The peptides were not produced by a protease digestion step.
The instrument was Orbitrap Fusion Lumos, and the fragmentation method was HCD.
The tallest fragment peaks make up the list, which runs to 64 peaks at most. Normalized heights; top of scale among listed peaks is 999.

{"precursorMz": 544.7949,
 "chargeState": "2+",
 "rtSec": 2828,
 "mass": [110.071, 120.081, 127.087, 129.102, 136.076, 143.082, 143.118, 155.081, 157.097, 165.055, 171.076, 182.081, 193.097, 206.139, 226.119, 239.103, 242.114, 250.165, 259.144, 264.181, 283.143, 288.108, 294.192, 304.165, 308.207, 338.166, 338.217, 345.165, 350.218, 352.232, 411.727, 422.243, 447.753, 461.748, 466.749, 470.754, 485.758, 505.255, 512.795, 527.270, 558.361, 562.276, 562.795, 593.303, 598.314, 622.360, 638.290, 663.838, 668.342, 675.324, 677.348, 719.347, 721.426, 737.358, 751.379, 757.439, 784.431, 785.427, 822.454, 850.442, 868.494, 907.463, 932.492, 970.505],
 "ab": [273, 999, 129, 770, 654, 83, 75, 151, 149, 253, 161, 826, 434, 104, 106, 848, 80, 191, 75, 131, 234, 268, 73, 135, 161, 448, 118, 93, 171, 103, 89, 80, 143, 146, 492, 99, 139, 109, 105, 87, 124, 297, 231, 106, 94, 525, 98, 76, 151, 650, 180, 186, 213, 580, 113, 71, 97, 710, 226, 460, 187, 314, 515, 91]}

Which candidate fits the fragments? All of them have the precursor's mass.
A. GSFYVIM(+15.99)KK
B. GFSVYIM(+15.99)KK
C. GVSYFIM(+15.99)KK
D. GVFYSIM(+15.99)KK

Candidate D, GVFYSIM(+15.99)KK.

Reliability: confident
Peak labels:
ion	m/z
imm. F	120.081
a2	129.102
y6	785.427
imm. Y	136.076
y5	622.360
y7	932.492
y7^2	466.749
y6-CH4SO	721.426
y7-CH4SO	868.494
b2	157.097
b3	304.165
y5-CH4SO	558.361
precursor-CH4SO^2	512.795
y3	422.243